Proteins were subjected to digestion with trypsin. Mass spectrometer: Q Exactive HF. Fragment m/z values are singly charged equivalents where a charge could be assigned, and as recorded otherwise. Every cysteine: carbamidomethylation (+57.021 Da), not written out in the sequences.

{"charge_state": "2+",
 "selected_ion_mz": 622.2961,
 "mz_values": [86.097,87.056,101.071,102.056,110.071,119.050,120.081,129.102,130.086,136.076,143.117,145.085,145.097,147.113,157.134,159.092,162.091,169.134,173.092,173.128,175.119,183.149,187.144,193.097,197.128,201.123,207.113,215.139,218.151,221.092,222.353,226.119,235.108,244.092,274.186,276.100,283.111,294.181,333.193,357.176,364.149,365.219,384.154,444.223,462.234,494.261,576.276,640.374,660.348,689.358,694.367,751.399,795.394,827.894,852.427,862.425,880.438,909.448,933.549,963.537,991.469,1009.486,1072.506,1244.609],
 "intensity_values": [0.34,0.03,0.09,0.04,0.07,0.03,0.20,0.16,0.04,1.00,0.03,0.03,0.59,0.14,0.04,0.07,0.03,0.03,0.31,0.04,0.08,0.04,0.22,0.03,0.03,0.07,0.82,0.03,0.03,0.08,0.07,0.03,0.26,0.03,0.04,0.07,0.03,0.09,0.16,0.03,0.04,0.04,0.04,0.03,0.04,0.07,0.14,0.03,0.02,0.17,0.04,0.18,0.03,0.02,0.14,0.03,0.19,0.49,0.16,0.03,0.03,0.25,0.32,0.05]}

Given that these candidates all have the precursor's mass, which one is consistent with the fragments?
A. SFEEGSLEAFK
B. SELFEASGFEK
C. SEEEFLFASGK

(A)
Matched b and y ions per candidate: 10 for A, 1 for B and 1 for C.

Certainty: 99%
Fragment matches:
86.097 → imm(L/I)
102.056 → imm(E)
120.081 → imm(F)
129.102 → y1-H2O
130.086 → y1-NH3
147.113 → y1
207.113 → a2
235.108 → b2
294.181 → y2
364.149 → b3
365.219 → y3
494.261 → y4
694.367 → y6
751.399 → y7
862.425 → y8-H2O
880.438 → y8
991.469 → y9-H2O
1009.486 → y9